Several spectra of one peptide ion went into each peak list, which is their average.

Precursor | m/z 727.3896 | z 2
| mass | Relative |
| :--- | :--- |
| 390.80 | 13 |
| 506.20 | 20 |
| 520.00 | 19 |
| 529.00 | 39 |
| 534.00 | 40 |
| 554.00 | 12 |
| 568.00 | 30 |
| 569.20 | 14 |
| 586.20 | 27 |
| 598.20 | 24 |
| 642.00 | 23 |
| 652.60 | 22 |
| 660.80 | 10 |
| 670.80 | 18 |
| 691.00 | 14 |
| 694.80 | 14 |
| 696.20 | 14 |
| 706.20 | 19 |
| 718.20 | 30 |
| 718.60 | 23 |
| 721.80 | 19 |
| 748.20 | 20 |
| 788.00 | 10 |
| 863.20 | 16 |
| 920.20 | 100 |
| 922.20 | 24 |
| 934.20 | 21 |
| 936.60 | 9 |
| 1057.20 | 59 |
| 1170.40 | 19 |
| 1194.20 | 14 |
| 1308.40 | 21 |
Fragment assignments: {"y3+": 390.80, "a5+": 506.20, "y4+": 520.00, "y9++": 529.00, "b5+": 534.00, "y11++": 642.00, "y12++": 670.80, "b7+": 706.20, "parent-H2O++": 718.20, "y6+": 748.20, "y7+": 863.20, "y8+": 920.20, "b9+": 934.20, "y9+": 1057.20, "y10+": 1170.40, "b11+": 1194.20}
Interpretation: IGILHGDVEEMLK (prob. 0.99)
Mods: none
Molecular formula: C64H108N16O20S
Cleavages seen: 10 of 12

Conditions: The sample originates from Danio rerio. Fragmentation was done with CID. Expect fragment mass errors of up to 0.5 m/z.